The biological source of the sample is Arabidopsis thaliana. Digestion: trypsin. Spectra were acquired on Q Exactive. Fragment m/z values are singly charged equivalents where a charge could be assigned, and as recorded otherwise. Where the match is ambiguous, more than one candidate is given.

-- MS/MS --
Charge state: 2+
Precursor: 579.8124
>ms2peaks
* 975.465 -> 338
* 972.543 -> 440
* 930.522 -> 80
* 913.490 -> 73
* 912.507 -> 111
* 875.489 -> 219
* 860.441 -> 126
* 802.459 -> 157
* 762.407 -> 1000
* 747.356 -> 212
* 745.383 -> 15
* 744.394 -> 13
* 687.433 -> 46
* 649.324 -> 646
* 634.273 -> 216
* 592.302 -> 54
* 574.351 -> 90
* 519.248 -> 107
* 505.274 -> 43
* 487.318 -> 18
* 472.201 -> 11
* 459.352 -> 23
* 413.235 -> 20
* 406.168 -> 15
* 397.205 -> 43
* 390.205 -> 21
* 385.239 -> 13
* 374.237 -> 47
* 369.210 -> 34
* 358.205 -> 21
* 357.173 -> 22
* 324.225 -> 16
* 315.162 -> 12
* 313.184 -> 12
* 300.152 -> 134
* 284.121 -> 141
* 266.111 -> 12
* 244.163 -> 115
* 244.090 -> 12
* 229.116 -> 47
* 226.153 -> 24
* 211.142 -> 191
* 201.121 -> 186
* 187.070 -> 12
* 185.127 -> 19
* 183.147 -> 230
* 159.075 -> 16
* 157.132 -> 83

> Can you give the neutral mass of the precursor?
Result 1157.610 Da; calc: (m/z − 1.00728) × 2.

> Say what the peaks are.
{"a2": 159.075, "int. PI-CO": 183.147, "b2": 187.070, "int. PI": 211.142, "y2-H2O": 226.153, "y2": 244.163, "b3-H2O": 266.111, "b3": 284.121, "int. PII": 324.225, "y3": 358.205, "a4": 369.210, "b4": 397.205, "int. GSFN": 406.168, "y4": 505.274, "y5": 592.302, "y6": 649.324, "y7-H2O": 744.394, "y7-NH3": 745.383, "y7": 762.407, "y8": 875.489, "y9": 972.543}

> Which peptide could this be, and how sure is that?
  DAPIIGSFNPK | high, 99%

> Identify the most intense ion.
Ion y7 is the peak at m/z 762.407: the last 7 residues (IGSFNPK), charge 1+.